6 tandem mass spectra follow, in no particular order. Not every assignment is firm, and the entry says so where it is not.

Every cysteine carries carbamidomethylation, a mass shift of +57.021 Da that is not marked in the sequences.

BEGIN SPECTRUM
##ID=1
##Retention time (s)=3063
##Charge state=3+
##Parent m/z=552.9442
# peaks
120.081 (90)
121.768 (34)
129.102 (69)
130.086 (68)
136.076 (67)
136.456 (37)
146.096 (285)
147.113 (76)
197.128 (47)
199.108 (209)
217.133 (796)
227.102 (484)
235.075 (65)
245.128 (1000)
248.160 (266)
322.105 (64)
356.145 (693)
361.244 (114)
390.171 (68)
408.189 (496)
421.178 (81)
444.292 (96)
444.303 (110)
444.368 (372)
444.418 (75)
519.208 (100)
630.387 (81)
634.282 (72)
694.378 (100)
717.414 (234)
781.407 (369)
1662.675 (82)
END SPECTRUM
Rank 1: (+26)-AFYPEEISSM(ox)VLTK
Reliability: 90%
Calculated mass: 1655.8117 Da
Ions assigned: imm(F) (120.081) | y1-H2O (129.102) | y1-NH3 (130.086) | imm(Y) (136.076) | y1 (147.113) | PE-CO internal (199.108) | a2 (217.133) | PE internal (227.102) | SM(ox) internal (235.075) | b2 (245.128) | y2 (248.160) | SSM(ox) internal (322.105) | PEE internal (356.145) | y3 (361.244) | b3 (408.189) | YPEE internal (519.208) | b5 (634.282) | y6 (694.378) | y7-CH4SO (717.414) | y7 (781.407)

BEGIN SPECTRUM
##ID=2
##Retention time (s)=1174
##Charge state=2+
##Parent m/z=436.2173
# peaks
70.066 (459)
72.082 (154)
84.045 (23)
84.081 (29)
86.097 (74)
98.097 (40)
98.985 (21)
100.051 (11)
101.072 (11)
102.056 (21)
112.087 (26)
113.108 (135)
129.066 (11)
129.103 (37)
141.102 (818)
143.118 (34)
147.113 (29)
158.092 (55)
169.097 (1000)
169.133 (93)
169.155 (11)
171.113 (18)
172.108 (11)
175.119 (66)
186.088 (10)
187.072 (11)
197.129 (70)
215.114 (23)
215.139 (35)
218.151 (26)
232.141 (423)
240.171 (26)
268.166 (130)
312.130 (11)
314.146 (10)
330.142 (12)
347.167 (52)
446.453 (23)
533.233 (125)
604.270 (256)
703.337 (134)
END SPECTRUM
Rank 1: (+26)-AAVAGEDGR
Reliability: 85%
Calculated mass: 870.4195 Da
Ions assigned: a1 (70.066) | imm(V) (72.082) | imm(E-H2O) (84.045) | AG-CO internal (101.072) | imm(E) (102.056) | imm(R-NH3) (112.087) | AG internal (129.066) | a2 (141.102) | AV-CO internal (143.118) | y1-NH3 (158.092) | b2 (169.097) | AV internal (171.113) | y1 (175.119) | GE internal (187.072) | y2-NH3 (215.114) | y2 (232.141) | a3 (240.171) | b3 (268.166) | y3-NH3 (330.142) | y3 (347.167) | y5 (533.233) | y6 (604.270) | y7 (703.337)

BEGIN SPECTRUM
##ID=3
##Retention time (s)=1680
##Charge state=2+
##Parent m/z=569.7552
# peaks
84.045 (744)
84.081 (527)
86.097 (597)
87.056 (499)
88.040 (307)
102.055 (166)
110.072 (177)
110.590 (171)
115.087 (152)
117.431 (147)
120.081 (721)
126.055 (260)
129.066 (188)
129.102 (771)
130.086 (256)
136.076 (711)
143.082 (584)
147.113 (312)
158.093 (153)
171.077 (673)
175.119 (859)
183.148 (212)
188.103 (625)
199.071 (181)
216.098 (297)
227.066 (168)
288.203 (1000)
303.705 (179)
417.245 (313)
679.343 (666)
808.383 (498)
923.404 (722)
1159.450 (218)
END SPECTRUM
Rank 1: NTDEM(diox)VELR
Reliability: 90%
Molecular formula: C44H75N13O20S
Calculated mass: 1137.4972 Da
Protein match: Heterogeneous nuclear ribonucleoprotein K (HNRNPK, P61978)
Residues: 38-46
Ions assigned: imm(E-H2O) (84.045) | imm(L/I) (86.097) | a1 (87.056) | imm(D) (88.040) | imm(E) (102.055) | y1-NH3 (158.093) | y1 (175.119) | a2 (188.103) | b2-NH3 (199.071) | b2 (216.098) | y2 (288.203) | y3 (417.245) | y5 (679.343) | y6 (808.383) | y7 (923.404)

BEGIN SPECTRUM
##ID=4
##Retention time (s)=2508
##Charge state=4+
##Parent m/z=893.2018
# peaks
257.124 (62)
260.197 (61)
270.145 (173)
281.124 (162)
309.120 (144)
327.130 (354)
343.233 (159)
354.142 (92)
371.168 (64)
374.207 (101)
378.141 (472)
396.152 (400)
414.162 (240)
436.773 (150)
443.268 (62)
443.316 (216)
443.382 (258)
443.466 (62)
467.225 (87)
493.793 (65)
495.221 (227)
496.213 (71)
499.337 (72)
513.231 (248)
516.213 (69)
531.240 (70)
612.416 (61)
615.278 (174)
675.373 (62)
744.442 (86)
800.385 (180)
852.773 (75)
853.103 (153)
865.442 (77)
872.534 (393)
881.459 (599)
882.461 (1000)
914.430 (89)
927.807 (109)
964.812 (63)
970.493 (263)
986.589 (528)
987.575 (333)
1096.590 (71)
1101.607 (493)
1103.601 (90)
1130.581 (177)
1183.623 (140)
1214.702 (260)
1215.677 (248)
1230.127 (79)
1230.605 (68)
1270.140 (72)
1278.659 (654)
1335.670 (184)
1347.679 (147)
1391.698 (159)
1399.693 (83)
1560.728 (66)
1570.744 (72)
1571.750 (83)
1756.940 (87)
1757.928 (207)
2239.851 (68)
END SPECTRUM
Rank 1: ENTSVLQQNPSLSGSRN(deam)GEENIIDNPYLRPVK
Reliability: 75%
Other candidates: ENTSVLQQNPSLSGSRNGEEN(deam)IIDNPYLRPVK [10%]
The peaks do not settle the modification site.
Protein match: Transcription initiation factor TFIID subunit 8 (TAF8, Q7Z7C8)
Residues: 268-299
Ions assigned for the first candidate: b3-H2O (327.130) | y3 (343.233) | QQN internal (371.168) | PYL internal (374.207) | b4-H2O (414.162) | y7++ (436.773) | y11+++ (443.268) | y8++ (493.793) | y4 (499.337) | b5-H2O (513.231) | b5 (531.240) | y5 (612.416) | y23+++ (852.773) | y23+++ isotope (853.103) | y7 (872.534) | y8 (986.589) | y9 (1101.607) | y10 (1214.702) | y22++ (1230.127) | y23-NH3++ (1270.140) | y23++ (1278.659) | y24++ (1335.670) | y25++ (1399.693) | y15 (1756.940)

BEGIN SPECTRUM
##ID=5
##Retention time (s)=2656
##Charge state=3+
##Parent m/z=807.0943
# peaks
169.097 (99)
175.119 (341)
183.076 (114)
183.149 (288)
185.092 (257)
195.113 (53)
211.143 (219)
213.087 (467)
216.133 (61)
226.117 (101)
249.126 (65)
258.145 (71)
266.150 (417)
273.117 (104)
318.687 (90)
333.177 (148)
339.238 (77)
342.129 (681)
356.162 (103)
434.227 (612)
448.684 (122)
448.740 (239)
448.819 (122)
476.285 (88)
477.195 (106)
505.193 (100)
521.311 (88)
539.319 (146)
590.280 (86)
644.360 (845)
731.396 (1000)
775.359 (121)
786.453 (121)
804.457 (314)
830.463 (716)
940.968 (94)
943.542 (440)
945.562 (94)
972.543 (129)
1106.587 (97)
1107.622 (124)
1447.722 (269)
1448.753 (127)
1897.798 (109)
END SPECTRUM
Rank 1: (ac)-ASKPLPPAPAPDEYLVSPITGEK
Reliability: 75%
Ions assigned: PA internal (169.097) | b2-H2O (183.076) | PL-CO internal (183.149) | SP internal (185.092) | PP internal (195.113) | PL internal (211.143) | PD internal (213.087) | SK internal (216.133) | y2-H2O (258.145) | PPA internal (266.150) | b6++ (318.687) | y3 (333.177) | KPL internal (339.238) | PDE internal (342.129) | y4 (434.227) | PLPPA internal (476.285) | PDEY internal (505.193) | b5-H2O (521.311) | b5 (539.319) | y6 (644.360) | y7 (731.396) | b8-H2O (786.453) | b8 (804.457) | y8 (830.463) | y18++ (940.968) | y9 (943.542) | b10 (972.543) | y10 (1106.587) | y13 (1447.722)

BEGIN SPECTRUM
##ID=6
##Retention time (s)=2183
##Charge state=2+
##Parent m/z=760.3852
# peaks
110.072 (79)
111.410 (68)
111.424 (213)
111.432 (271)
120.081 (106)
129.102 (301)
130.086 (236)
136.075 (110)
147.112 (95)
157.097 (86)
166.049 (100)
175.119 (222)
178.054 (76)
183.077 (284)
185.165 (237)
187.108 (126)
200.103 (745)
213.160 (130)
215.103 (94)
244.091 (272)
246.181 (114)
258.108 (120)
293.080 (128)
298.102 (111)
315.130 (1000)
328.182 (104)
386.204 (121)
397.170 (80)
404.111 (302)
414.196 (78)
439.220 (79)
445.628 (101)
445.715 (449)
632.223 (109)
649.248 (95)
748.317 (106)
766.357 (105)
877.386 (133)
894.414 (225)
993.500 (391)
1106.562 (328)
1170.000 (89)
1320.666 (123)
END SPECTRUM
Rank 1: AQDVLVQEM(diox)EVVK
Reliability: 85%
Molecular formula: C64H110N16O24S
Calculated mass: 1518.7600 Da
Protein match: Cell division cycle 5-like protein (CDC5L, Q99459)
Residues: 632-644
Ions assigned: y1-H2O (129.102) | y1-NH3 (130.086) | y1 (147.112) | b2-NH3 (183.077) | VL-CO internal (185.165) | DV-CO internal (187.108) | b2 (200.103) | VL internal (213.160) | DV internal (215.103) | QD internal (244.091) | y2 (246.181) | QE internal (258.108) | EM(diox) internal (293.080) | b3-NH3 (298.102) | b3 (315.130) | a4 (386.204) | b4-NH3 (397.170) | b4 (414.196) | y6 (766.357) | y7-NH3 (877.386) | y7 (894.414) | y8 (993.500) | y9 (1106.562) | y11 (1320.666)

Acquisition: The origin of the sample is Homo sapiens. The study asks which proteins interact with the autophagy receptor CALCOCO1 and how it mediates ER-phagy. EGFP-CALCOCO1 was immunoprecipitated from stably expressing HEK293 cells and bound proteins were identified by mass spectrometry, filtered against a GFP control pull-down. Sample details: strain: Flp-In T-REx HEK293; material: cell lysate; genotype: stable expression of EGFP-CALCOCO1; treatment: bait: EGFP-CALCOCO1; extract: GFP immunoprecipitate. Peptides were generated by digestion with trypsin. Run on Q Exactive, fragmented with HCD.